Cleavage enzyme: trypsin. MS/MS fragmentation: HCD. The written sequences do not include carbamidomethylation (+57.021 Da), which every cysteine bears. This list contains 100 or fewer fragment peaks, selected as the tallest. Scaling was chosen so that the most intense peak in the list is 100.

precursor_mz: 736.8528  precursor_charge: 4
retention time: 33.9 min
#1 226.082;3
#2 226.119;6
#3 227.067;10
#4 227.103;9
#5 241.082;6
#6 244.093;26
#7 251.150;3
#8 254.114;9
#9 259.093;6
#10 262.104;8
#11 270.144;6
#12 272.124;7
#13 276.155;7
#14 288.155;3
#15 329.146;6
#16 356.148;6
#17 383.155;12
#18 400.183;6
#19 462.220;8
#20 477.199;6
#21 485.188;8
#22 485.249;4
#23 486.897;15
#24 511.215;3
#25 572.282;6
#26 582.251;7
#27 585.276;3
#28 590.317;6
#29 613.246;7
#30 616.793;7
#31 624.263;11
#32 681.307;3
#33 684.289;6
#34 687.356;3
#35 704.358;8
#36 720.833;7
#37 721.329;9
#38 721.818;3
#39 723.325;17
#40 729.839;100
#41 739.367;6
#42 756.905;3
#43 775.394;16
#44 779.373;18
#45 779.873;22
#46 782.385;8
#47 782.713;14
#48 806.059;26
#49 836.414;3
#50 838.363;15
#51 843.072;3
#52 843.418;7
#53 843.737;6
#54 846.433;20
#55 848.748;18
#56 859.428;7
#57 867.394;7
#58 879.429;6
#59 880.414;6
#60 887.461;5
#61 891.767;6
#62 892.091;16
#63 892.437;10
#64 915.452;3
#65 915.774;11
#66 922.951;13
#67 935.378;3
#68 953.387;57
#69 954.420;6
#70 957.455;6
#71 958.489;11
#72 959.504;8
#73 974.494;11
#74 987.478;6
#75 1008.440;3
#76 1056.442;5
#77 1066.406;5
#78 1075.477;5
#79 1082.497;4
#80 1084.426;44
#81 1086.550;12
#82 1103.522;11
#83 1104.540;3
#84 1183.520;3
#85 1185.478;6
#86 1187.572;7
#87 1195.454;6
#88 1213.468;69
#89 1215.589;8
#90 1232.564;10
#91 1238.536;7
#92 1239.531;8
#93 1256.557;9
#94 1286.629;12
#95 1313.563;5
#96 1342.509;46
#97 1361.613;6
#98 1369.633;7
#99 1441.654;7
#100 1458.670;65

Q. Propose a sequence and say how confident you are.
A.
1) EAAEQAERSQSSIVPEEEQAANKGEEK | firm

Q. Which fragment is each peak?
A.
  276.155 y2
  462.220 y4
  590.317 y5
  704.358 y6
  775.394 y7
  846.433 y8
  974.494 y9
  1103.522 y10
  1232.564 y11
  616.793 y11^2+
  1361.613 y12
  681.307 y12^2+
  1458.670 y13
  729.839 y13^2+
  486.897 y13^3+
  779.373 y14^2+
  879.429 y16^2+
  922.951 y17^2+
  739.367 y20^3+
  782.385 y21^3+
  806.059 y22^3+
  848.748 y23^3+
  891.767 y24^3+
  915.452 y25^3+
  272.124 b3
  957.455 y9-NH3
  1441.654 y13-NH3
  720.833 y13-H2O^2+
  721.329 y13-NH3^2+
  254.114 b3-H2O
  383.155 b4-H2O
  511.215 b5-H2O
  582.251 b6-H2O
  867.394 b8-H2O
  954.420 b9-H2O
  1082.497 b10-H2O
  1256.557 b12-H2O
  1369.633 b13-H2O
  227.103 internal PE
  241.082 internal EE-H2O
  259.093 internal EE
  270.144 internal SSI-H2O
  288.155 internal SSI
  329.146 internal AEQ
  356.148 internal PEE
  400.183 internal AAEQ
  485.188 internal PEEE
  485.249 internal QAER
  613.246 internal PEEEQ
  684.289 internal PEEEQA
  779.873 y14^2+ 13C
  782.713 y21^3+ 13C

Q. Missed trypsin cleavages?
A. 2, on the C-terminal side of R8 and K23.